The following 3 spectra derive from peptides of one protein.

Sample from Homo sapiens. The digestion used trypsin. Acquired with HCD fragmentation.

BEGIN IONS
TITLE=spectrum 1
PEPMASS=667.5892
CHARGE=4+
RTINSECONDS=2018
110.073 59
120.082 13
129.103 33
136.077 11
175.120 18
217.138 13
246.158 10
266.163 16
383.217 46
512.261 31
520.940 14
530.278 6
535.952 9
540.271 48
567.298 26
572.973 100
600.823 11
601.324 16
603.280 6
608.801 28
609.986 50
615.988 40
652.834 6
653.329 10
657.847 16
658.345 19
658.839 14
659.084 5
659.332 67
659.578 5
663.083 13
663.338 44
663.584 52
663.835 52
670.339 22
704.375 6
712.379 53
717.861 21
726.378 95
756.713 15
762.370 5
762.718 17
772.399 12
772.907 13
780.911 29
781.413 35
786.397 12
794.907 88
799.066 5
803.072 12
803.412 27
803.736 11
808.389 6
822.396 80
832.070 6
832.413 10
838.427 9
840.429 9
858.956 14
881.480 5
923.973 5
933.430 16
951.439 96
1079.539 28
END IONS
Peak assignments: {"y1": 175.120, "y2": 246.158, "y3": 383.217, "y4": 512.261, "y5": 659.332, "y6": 822.396, "y7": 951.439, "y8": 1079.539, "y8²⁺": 540.271, "y9²⁺": 608.801, "b7": 881.480, "b9²⁺": 600.823, "b10²⁺": 657.847, "b11²⁺": 726.378, "b12²⁺": 794.907, "b12³⁺": 530.278, "b13²⁺": 858.956, "b13³⁺": 572.973, "b14³⁺": 615.988, "b15³⁺": 670.339, "y7-H2O": 933.430, "b11-NH3²⁺": 717.861, "b12-NH3²⁺": 786.397, "a2": 217.138, "precursor-H2O⁴⁺": 663.083, "precursor-NH3⁴⁺": 663.338, "internal HK": 266.163, "imm H": 110.073, "imm F": 120.082, "imm Y": 136.077, "b9²⁺ isotope": 601.324, "b10²⁺ isotope": 658.345, "precursor-NH3⁴⁺ isotope": 663.584, "precursor-NH3⁴⁺ 2nd isotope": 663.835}
Suggested sequence: MLRFSVFYRNHHKEYFQ[+0.9840]HAR, confident

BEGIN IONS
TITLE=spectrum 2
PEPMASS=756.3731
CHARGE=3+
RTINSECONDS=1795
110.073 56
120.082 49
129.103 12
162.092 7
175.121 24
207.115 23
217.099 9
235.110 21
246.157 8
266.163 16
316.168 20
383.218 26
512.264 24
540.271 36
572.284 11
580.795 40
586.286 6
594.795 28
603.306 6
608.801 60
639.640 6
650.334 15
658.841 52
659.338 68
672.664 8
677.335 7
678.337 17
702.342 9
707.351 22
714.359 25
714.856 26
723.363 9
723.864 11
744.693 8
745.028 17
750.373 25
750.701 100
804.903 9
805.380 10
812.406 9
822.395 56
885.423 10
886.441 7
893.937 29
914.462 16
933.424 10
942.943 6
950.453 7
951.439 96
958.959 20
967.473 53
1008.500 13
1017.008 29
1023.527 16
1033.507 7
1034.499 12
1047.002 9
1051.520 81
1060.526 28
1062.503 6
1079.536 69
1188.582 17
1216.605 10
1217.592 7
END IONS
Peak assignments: {"y1": 175.121, "y2": 246.157, "y3": 383.218, "y4": 512.264, "y5": 659.338, "y6": 822.395, "y7": 951.439, "y8": 1079.536, "y8²⁺": 540.271, "y9": 1216.605, "y9²⁺": 608.801, "y10²⁺": 677.335, "y12²⁺": 812.406, "y13²⁺": 893.937, "y14²⁺": 967.473, "y15²⁺": 1017.008, "y15³⁺": 678.337, "y16²⁺": 1060.526, "y16³⁺": 707.351, "b2": 235.110, "b7": 914.462, "b8": 1051.520, "b9": 1188.582, "b9²⁺": 594.795, "b10²⁺": 658.841, "b11²⁺": 723.363, "b12²⁺": 804.903, "b16²⁺": 1047.002, "y7-H2O": 933.424, "y8-NH3": 1062.503, "y13-NH3²⁺": 885.423, "y14-NH3²⁺": 958.959, "y15-NH3²⁺": 1008.500, "b2-H2O": 217.099, "b3-H2O": 316.168, "b8-H2O": 1033.507, "b8-NH3": 1034.499, "b9-NH3²⁺": 586.286, "b10-NH3²⁺": 650.334, "b11-H2O²⁺": 714.359, "b11-NH3²⁺": 714.856, "a2": 207.115, "a8": 1023.527, "precursor-H2O³⁺": 750.373, "precursor-NH3³⁺": 750.701, "internal HK": 266.163, "imm H": 110.073, "imm F": 120.082, "b11²⁺ isotope": 723.864}
Suggested sequence: FSVFYRNHHKEYFQ[+0.9840]HAR, confident

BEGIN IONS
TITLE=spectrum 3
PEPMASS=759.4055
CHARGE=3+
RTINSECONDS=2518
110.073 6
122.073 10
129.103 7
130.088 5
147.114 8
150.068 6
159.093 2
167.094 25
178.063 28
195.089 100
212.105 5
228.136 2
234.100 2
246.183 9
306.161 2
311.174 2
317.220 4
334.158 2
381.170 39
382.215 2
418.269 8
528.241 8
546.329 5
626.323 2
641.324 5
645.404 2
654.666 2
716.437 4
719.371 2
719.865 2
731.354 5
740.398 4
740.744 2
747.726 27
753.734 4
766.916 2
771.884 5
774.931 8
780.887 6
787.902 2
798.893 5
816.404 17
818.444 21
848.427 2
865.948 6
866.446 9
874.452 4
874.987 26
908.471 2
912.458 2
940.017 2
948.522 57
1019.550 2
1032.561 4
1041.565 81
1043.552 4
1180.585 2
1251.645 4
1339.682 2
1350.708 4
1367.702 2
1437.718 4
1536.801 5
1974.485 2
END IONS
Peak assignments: {"y1": 147.114, "y2": 246.183, "y3": 317.220, "y4": 418.269, "y5": 546.329, "y6": 645.404, "y7": 716.437, "y14²⁺": 774.931, "y15²⁺": 818.444, "y16²⁺": 874.987, "y17²⁺": 948.522, "y18²⁺": 1041.565, "y19³⁺": 740.398, "b2": 195.089, "b3": 381.170, "b4": 528.241, "b5": 641.324, "b12²⁺": 731.354, "b13²⁺": 780.887, "b14²⁺": 816.404, "b15²⁺": 865.948, "y1-H2O": 129.103, "y1-NH3": 130.088, "y17-NH3²⁺": 940.017, "y18-H2O²⁺": 1032.561, "b13-H2O²⁺": 771.884, "a2": 167.094, "precursor-NH3³⁺": 753.734, "internal VQ": 228.136, "internal WF-CO": 306.161, "internal WF": 334.158, "imm H": 110.073, "imm W": 159.093, "b15²⁺ isotope": 866.446}
Suggested sequence: GHWFLSPRTEYSVAVQTAVK, confident

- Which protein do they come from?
  Phytanoyl-CoA hydroxylase-interacting protein (PHYHIP, Q92561).

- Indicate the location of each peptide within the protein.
  GHWFLSPRTEYSVAVQTAVK (74-93), MLRFSVFYRNHHKEYFQHAR (134-153), FSVFYRNHHKEYFQHAR (137-153).

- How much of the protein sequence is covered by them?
  Of 330 residues, they cover 40 (12%).